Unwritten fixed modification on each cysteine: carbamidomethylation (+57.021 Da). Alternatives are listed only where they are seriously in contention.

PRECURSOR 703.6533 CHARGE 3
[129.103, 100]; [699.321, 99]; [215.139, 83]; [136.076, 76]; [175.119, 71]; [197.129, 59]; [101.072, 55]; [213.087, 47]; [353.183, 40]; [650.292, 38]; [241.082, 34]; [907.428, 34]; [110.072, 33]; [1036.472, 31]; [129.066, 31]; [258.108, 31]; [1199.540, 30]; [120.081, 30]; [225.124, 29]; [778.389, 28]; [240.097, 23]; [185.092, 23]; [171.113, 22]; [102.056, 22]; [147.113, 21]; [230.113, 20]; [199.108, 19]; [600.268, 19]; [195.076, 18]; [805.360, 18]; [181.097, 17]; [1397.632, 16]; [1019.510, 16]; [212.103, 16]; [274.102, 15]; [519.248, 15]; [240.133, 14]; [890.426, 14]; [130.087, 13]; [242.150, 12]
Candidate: EIQEPDPTYEEKMQTDR [very likely]
Modified residues: none; Monoisotopic mass: 2107.9368 Da; Mass error: +0.6 ppm; Intensity explained: 70%; Cleavages seen: 9 of 16
Interpreted peaks:
101.072  immonium Q
102.056  a1
136.076  immonium Y
171.113  internal-PT-CO
175.119  y1
181.097  internal-PT-H2O
185.092  internal-PD-CO
199.108  internal-PT
212.103  internal-QT-H2O
213.087  internal-PD
215.139  a2
225.124  b2-H2O
230.113  internal-QT
240.097  internal-QE-H2O
242.150  internal-IQ
258.108  internal-QE
353.183  b3-H2O
519.248  y4
600.268  y9²⁺
650.292  y5
699.321  y11²⁺
778.389  y6
805.360  y13²⁺
907.428  y7
1036.472  y8
1199.540  y9
1397.632  y11

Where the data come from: The origin of the sample is Homo sapiens. Sample conditions: material: peripheral blood mononuclear cells; treatment: untreated control; extract: nuclear proteins; method: Q Exactive LC-MS/MS. Proteins were digested with trypsin. The technique used to fragment the peptides was HCD.